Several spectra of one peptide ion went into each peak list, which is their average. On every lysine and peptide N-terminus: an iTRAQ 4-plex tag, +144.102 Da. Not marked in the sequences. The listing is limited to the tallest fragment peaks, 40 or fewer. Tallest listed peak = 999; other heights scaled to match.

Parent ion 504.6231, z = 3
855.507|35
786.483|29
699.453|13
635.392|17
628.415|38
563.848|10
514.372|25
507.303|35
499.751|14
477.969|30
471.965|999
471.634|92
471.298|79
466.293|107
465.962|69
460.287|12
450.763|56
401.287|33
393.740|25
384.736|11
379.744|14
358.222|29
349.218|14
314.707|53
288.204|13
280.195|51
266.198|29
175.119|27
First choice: KAASS[+79.9663]ANLLLR [75%] or KAAS[+79.9663]SANLLLR [25%]
The peaks do not settle the modification site.
Protein: Echinoderm microtubule-associated protein-like 3 (Eml3, Q8VC03) | Organism: Mus musculus
Identified fragments (first sequence):
855.507|35 y(8)-H3PO4+
786.483|29 none
699.453|13 y(6)+
635.392|17 none
628.415|38 y(5)+
563.848|10 b(9)-H3PO4++
514.372|25 y(4)+
507.303|35 b(8)-H3PO4++
499.751|14 b(7)++
477.969|30 none
471.965|999 precursor-H3PO4+++
471.634|92 none
471.298|79 none
466.293|107 none
465.962|69 none
460.287|12 none
450.763|56 b(7)-H3PO4++
401.287|33 y(3)+
393.740|25 b(6)-H3PO4++
384.736|11 y(7)-H3PO4++
379.744|14 none
358.222|29 b(5)-H3PO4++
349.218|14 none
314.707|53 none
288.204|13 y(2)+
280.195|51 b(3)++
266.198|29 none
175.119|27 y(1)+

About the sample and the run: The sample derives from Mus musculus. Fragmentation was carried out by HCD.